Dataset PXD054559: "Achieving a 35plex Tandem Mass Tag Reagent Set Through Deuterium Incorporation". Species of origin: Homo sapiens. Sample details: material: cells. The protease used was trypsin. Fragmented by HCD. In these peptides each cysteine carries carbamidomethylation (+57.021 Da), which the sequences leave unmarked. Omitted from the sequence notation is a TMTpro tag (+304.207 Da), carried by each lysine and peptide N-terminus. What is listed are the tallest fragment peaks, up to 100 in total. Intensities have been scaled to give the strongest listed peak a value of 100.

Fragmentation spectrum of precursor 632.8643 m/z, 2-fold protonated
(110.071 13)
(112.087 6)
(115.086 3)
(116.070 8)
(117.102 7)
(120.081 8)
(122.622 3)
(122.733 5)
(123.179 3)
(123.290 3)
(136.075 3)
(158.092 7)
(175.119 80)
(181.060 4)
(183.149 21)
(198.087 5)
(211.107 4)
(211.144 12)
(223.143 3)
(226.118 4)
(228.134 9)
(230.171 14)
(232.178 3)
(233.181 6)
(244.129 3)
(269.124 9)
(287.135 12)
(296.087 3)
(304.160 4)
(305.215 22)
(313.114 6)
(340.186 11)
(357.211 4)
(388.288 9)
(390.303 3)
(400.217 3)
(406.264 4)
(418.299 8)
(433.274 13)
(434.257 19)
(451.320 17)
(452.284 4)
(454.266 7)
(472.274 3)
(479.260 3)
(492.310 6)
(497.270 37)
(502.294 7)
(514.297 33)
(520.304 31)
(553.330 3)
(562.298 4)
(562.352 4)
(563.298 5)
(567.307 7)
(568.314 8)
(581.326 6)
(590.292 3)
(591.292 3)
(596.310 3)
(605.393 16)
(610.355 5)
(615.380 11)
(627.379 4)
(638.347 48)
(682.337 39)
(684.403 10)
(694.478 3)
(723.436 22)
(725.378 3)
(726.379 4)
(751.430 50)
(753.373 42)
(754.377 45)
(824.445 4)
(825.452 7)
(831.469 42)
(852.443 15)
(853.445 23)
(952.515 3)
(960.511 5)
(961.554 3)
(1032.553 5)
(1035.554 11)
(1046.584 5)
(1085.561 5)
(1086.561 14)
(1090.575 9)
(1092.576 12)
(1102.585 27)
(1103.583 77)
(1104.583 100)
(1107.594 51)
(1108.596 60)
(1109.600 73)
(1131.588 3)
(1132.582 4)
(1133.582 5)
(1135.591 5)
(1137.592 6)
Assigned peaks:
  175.119 y1
  304.160 y2
  514.297 y4
  627.379 y5
  684.403 y6
  831.469 y7
  434.257 b1
  581.326 b2
  638.347 b3
  751.430 b4
  961.554 b6
  158.092 y1-17
  287.135 y2-17
  400.217 y3-17
  497.270 y4-17
  406.264 a1
  553.330 a2
  610.355 a3
  723.436 a4
  340.186 int PIE
  112.087 immonium R-17
  120.081 immonium F
  305.215 tag ion
Ranked matches:
1. EFGIPIER	confident
Chemical formula: C52[13C]7H94N12[15N]2O16
Intensity explained: 31%
Bonds covered: 6 of 7
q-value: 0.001
Observed mass: 1263.714 Da
Peptide ends: one end was not made by the enzyme
Order not fixed by the main ion series: P5-I6